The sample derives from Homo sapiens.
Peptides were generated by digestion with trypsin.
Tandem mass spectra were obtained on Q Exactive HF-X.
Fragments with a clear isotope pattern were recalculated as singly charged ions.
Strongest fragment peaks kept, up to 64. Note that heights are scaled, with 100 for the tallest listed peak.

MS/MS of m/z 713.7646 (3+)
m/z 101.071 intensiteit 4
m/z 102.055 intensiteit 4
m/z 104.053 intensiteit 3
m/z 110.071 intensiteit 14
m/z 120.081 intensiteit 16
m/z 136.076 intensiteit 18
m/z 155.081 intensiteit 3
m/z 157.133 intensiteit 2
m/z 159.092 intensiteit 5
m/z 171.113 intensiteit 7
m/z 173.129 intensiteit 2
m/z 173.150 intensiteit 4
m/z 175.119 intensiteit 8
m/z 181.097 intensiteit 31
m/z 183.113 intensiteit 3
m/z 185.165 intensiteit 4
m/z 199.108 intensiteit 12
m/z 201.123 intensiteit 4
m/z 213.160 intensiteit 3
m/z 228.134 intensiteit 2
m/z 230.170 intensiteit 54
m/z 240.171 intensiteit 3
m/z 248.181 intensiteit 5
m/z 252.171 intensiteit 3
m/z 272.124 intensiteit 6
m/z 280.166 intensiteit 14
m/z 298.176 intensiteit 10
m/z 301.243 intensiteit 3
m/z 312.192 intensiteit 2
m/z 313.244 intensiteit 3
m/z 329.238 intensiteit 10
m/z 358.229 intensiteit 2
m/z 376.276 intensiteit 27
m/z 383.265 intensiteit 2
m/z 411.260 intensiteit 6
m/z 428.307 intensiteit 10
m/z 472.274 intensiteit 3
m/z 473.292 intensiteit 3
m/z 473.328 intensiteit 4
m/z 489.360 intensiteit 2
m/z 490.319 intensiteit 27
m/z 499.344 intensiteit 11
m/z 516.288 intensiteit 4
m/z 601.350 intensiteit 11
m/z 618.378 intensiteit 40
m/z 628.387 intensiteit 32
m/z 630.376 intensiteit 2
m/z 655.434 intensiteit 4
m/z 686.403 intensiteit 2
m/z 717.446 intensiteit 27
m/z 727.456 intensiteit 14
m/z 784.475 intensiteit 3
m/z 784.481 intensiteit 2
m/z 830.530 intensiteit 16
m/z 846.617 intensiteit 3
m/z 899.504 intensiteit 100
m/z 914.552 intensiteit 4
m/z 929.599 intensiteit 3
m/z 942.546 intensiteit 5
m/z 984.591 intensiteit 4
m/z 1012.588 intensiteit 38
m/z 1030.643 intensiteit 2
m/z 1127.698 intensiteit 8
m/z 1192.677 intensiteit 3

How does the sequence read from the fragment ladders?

The precursor has m/z 713.7646 and charge 3+, which gives a neutral mass of 2138.272 Da.

y series, read from the C-terminus, starting from water plus a proton (19.018):
y1 376.276: +357.258 = K(+229.16)
y2 490.319: +114.043 = N
y3 618.378: +128.059 = Q
y4 717.446: +99.068 = V
y5 830.530: +113.084 = L/I
y6 929.599: +99.069 = V
y7 1030.643: +101.044 = T
y8 1127.698: +97.055 = P
End of the y ladder to MH+: 1011.58 = an open gap

The b series is read from the N-terminus and starts from a proton (1.007):
b1 329.238: +328.231 = V with the terminal +229.16
b2 428.307: +99.069 = V
b3 499.344: +71.037 = A
b4 628.387: +129.043 = E
b5 727.456: +99.069 = V
b6 784.475: +57.019 = G
b7 899.504: +115.029 = D
b8 1012.588: +113.084 = L/I

Match: [TMT6plex]-VVAEVGDIPTVLVQNK[TMT6plex], calculated mass 2138.272 Da. Note that the steps do not separate L from I.

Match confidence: very high
Peak identities:
y1 376.28
y2 490.32
y3 618.38
y4 717.45
y5 830.53
y6 929.60
y7 1030.64
y8 1127.70
b1 329.24
b2 428.31
b3 499.34
b4 628.39
b5 727.46
b6 784.48
b7 899.50
b8 1012.59
y2-NH3 473.29
y3-NH3 601.35
b10-H2O 1192.68
a1 301.24
a8 984.59
int. VA 171.11
int. TV-CO 173.13
int. PT-H2O 181.10
int. TV-H2O 183.11
int. VL-CO 185.17
int. PT 199.11
int. TV 201.12
int. VL 213.16
int. VQ 228.13
int. VGD 272.12
int. PTV-H2O 280.17
int. PTV 298.18
int. IPT 312.19
int. IPTV 411.26
imm Q 101.07
imm E 102.06
whole tag 230.17